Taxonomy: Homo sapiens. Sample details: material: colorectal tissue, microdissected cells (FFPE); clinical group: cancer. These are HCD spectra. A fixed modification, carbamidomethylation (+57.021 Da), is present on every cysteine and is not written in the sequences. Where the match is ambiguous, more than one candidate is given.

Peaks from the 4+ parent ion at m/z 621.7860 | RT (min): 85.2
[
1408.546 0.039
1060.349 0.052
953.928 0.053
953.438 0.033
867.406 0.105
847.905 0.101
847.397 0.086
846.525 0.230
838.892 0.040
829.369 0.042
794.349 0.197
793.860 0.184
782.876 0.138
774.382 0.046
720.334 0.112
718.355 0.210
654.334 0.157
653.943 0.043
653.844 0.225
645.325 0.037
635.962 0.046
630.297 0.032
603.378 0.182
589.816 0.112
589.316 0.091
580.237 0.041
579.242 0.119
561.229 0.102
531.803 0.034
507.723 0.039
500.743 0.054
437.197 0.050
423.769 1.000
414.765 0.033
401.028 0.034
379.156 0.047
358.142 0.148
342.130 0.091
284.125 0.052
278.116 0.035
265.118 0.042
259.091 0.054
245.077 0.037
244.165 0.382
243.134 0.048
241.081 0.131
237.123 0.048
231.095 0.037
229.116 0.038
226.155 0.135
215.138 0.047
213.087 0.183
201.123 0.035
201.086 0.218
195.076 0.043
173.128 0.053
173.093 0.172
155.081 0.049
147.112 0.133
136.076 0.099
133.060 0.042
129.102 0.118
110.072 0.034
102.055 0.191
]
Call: AETYNPDEEEEDTDPRVIHPK (prob. 99%)
Molecular formula: C105H158N28O42; Monoisotopic mass: 2483.1088 Da; Error: +2.4 ppm; Share of listed intensity explained: 71%; Protein match: cAMP-dependent protein kinase type II-alpha regulatory subunit (PRKAR2A, P13861); Location: 102-122; Organism: Homo sapiens; Precursor neutral mass: 2483.115 Da; Residues whose order the peaks leave open: A1-E2, T3-N5, P6-D7, T13-D14, P15-H19
Peak labels: imm E (102.055), imm H (110.072), y1-H2O+ (129.102), imm Y (136.076), y1+ (147.112), a2+ (173.093), b2+ (201.086), int PD (213.087), y2-H2O+ (226.155), int ET (231.095), int TY-CO (237.123), int EE-H2O (241.081), y2+ (244.165), int DE (245.077), int EE (259.091), int TY (265.118), b3-H2O+ (284.125), int PDE (342.130), int TYN (379.156), y7++ (423.769), y9++ (531.803), b5-H2O+ (561.229), b5+ (579.242), y10++ (589.316), y10++ isotope (589.816), y16+++ (635.962), y11-NH3++ (645.325), y11++ (653.844), y12++ (718.355), y13-NH3++ (774.382), y13++ (782.876), y14-NH3++ (838.892), y7+ (846.525), y14++ (847.397), y14++ isotope (847.905), y16++ (953.438)